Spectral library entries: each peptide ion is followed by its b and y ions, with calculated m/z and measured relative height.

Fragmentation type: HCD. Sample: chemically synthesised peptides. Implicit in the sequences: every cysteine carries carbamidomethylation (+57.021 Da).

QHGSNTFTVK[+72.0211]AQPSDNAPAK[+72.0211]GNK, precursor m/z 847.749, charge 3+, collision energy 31
MZ 147.113 | y 7 | id y1
MZ 261.156 | y 5 | id y2
MZ 266.125 | y 3 | id b2
MZ 318.177 | y 19 | id y3
MZ 343.695 | y 4 | id y6++
MZ 379.214 | y 1 | id y7++
MZ 386.672 | y 2 | id b7++
MZ 410.178 | y 3 | id b4
MZ 437.196 | y 5 | id b8++
MZ 486.730 | y 1 | id b9++
MZ 518.293 | y 8 | id y4
MZ 524.221 | y 1 | id b5
MZ 585.791 | y 21 | id y11++
MZ 586.788 | y 18 | id b10++
MZ 589.330 | y 4 | id y5
MZ 622.307 | y 4 | id b11++
MZ 625.269 | y 5 | id b6
MZ 649.820 | y 6 | id y12++
MZ 686.383 | y 71 | id y6
MZ 757.420 | y 9 | id y7
MZ 772.337 | y 8 | id b7
MZ 778.379 | y 1 | id b14++
MZ 871.463 | y 11 | id y8
MZ 873.385 | y 6 | id b8
MZ 928.432 | y 4 | id b17++
MZ 972.453 | y 47 | id b9
MZ 986.490 | y 9 | id y9
MZ 1073.522 | y 10 | id y10
MZ 1170.575 | y 100 | id y11
MZ 1172.569 | y 18 | id b10
MZ 1243.607 | y 15 | id b11
MZ 1298.634 | y 3 | id y12
MZ 1369.671 | y 6 | id y13
MZ 1371.665 | y 9 | id b12
MZ 1569.787 | y 1 | id y14
MZ 1855.857 | y 1 | id b17

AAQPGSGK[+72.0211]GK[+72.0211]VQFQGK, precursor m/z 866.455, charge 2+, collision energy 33
MZ 143.081 | y 19 | id b2
MZ 147.113 | y 20 | id y1
MZ 204.134 | y 27 | id y2
MZ 271.140 | y 12 | id b3
MZ 332.193 | y 12 | id y3
MZ 479.261 | y 31 | id y4
MZ 607.320 | y 28 | id y5
MZ 706.388 | y 21 | id y6
MZ 731.388 | y 100 | id y13++
MZ 826.405 | y 22 | id b9
MZ 906.504 | y 8 | id y7
MZ 963.526 | y 38 | id y8
MZ 1163.642 | y 11 | id y9
MZ 1220.663 | y 13 | id y10
MZ 1307.695 | y 12 | id y11
MZ 1364.717 | y 10 | id y12
MZ 1461.770 | y 68 | id y13

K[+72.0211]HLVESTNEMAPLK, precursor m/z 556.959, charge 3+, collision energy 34
MZ 147.113 | y 33 | id y1
MZ 260.197 | y 14 | id y2
MZ 275.671 | y 2 | id b4++
MZ 338.182 | y 55 | id b2
MZ 340.192 | y 9 | id b5++
MZ 357.250 | y 100 | id y3
MZ 383.708 | y 4 | id b6++
MZ 428.287 | y 60 | id y4
MZ 451.266 | y 56 | id b3
MZ 550.335 | y 50 | id b4
MZ 555.775 | y 4 | id b9++
MZ 559.327 | y 39 | id y5
MZ 679.377 | y 45 | id b5
MZ 688.370 | y 27 | id y6
MZ 766.409 | y 16 | id b6
MZ 802.413 | y 32 | id y7
MZ 867.457 | y 5 | id b7
MZ 903.460 | y 3 | id y8
MZ 981.500 | y 8 | id b8
MZ 990.492 | y 3 | id y9
MZ 1110.543 | y 6 | id b9